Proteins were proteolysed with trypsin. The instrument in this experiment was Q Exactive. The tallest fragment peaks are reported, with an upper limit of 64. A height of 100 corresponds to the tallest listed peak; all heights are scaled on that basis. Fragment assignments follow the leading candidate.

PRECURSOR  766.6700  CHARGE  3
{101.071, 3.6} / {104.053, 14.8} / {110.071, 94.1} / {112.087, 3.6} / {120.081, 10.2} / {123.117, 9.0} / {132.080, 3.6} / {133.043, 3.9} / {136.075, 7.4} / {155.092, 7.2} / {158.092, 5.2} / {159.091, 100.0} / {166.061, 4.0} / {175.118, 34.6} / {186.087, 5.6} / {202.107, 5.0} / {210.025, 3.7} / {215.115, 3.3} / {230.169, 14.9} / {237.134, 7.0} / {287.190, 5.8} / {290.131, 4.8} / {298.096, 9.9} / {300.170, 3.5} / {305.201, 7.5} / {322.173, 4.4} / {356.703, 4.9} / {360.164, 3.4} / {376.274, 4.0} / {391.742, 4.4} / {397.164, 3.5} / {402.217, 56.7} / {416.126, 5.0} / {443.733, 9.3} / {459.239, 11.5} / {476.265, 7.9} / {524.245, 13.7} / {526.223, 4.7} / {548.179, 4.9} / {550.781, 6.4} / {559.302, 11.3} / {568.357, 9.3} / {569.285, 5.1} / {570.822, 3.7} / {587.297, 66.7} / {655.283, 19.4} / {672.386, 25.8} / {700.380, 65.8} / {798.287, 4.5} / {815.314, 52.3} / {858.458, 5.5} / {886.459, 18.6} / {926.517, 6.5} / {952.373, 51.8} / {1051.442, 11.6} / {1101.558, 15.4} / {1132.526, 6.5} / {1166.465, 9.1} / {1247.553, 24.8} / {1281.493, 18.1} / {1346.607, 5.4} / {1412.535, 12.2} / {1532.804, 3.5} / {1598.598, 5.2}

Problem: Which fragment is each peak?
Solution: 159.091 (immonium W), 110.071 (immonium H), 587.297 (b4), 700.380 (b5), 402.217 (b2), 815.314 (y6), 952.373 (y7), 175.118 (y1), 672.386 (a5), 1247.553 (b9), 655.283 (y5), 886.459 (b6), 1281.493 (y10), 230.169 (intact tag), 104.053 (immonium M), 524.245 (y4), 1412.535 (y11), 1051.442 (y8), 459.239 (b3), 559.302 (a4), 298.096 (int. HC(+57.02)), 1166.465 (y9), 136.075 (immonium Y), 237.134 (int. VH), 1132.526 (b8), 287.190 (b1), 186.087 (int. GQ), 158.092 (y1-NH3), 569.285 (b4-H2O), 548.179 (int. WMDD), 526.223 (y8++), 798.287 (y6-NH3), 133.043 (immonium C(cam)), 112.087 (immonium R-NH3), 101.071 (immonium Q), 300.170 (int. IW), 397.164 (int. VHC(+57.02))

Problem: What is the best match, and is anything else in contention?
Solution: (+229.16)-GN(+0.98)GQIWMDDVHC(+57.02)MGYER
P(correct): 99%
Close rivals: none close

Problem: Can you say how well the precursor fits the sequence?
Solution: Since the calculated m/z is 766.6695, the error works out to +0.7 ppm.

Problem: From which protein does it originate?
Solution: SRCR domain-containing protein (NEMVEDRAFT_v1g152446, A7TAJ1), residues 179 to 195; it is shared, with other genes numbering 1.

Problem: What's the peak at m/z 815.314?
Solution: The peak at m/z 815.314 is y6: the last 6 residues (CMGYER), charge 1+.